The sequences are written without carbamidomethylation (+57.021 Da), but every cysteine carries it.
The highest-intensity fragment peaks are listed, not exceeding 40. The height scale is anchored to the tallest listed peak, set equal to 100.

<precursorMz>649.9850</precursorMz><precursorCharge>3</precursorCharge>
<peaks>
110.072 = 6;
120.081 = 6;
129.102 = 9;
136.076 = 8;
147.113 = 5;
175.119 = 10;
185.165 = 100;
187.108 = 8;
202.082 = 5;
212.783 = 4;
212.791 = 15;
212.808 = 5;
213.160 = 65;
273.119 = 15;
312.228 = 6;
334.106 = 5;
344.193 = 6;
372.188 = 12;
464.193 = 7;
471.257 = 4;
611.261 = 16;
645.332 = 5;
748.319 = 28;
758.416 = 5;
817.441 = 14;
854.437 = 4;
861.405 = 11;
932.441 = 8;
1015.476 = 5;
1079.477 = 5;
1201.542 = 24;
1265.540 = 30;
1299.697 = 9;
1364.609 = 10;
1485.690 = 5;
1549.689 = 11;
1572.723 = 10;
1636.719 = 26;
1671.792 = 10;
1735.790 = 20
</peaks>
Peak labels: immonium H (110.072), immonium F (120.081), y1 (175.119), a2 (185.165), int(VS) (187.108), int(SGG) (202.082), b2 (213.160), int(SGGA) (273.119), b3 (312.228), int(GEM[Oxidation]) (334.106), y3 (464.193), y4 (611.261), y5 (748.319), y6 (861.405), y7 (932.441), y8-CH4SO (1015.476), y8 (1079.477), y10-CH4SO (1201.542), y10 (1265.540), y11 (1364.609), y14-CH4SO (1485.690), y14 (1549.689), y15-CH4SO (1572.723), y15 (1636.719), y16-CH4SO (1671.792), y16 (1735.790)
Putative IDs:
  VIVSGGAVGEM[Oxidation]ALHFCER: 0.99
Elemental formula: C83H134N24O26S2
Precursor mass error: -0.6 ppm
Matched intensity: 81%
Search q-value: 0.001

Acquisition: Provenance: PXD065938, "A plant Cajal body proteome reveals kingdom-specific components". The sample was prepared from Nicotiana benthamiana. The sample: material: leaf; extract: streptavidin-enriched biotinylated proteins; treatment: biotin labelling; method: Q Exactive HF, top7; pooled peak list. The proteins had been digested by trypsin. Fragments with a clear isotope pattern were recalculated as singly charged ions.